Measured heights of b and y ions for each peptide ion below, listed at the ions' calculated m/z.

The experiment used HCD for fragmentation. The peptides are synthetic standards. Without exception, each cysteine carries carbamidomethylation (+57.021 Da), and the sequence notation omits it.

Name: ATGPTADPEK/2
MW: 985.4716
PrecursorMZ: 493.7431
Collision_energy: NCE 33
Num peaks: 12
147.113 230 y1
173.092 120 b2
276.155 50 y2
373.208 999 y3
379.190 370 y7^2
407.701 40 y8^2
488.235 160 y4
559.272 280 y5
660.320 350 y6
757.373 180 y7
814.394 440 y8
915.442 30 y9

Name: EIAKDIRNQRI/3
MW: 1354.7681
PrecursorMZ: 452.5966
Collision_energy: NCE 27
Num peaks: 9
243.134 30 b2
343.706 140 y5^2
400.248 999 y6^2
457.762 80 y7^2
521.809 100 y8^2
530.305 10 y4
557.328 609 y9^2
612.844 20 b10^2
613.870 30 y10^2

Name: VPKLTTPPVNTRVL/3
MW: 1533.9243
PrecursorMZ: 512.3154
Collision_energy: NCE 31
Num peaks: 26
132.102 40 y1
197.128 50 b2
301.685 30 y5^2
325.223 10 b3
351.219 40 y6^2
369.231 140 b7^2
387.271 20 y3
399.745 170 y7^2
417.758 100 b8^2
438.307 20 b4
448.272 999 y8^2
467.292 10 b9^2
488.319 90 y4
498.795 10 y9^2
524.313 10 b10^2
539.355 20 b5
602.362 709 y5
640.403 240 b6
669.909 30 y12^2
701.430 250 y6
702.422 80 b13^2
718.435 80 y13^2
737.456 40 b7
798.483 569 y7
895.536 90 y8
1097.631 10 y10

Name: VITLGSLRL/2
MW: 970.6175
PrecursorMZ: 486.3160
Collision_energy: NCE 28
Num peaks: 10
213.160 280 b2
314.207 120 b3
329.716 10 y6^2
380.240 30 y7^2
401.287 10 y3
488.319 50 y4
545.341 509 y5
658.425 210 y6
759.472 999 y7
872.556 40 y8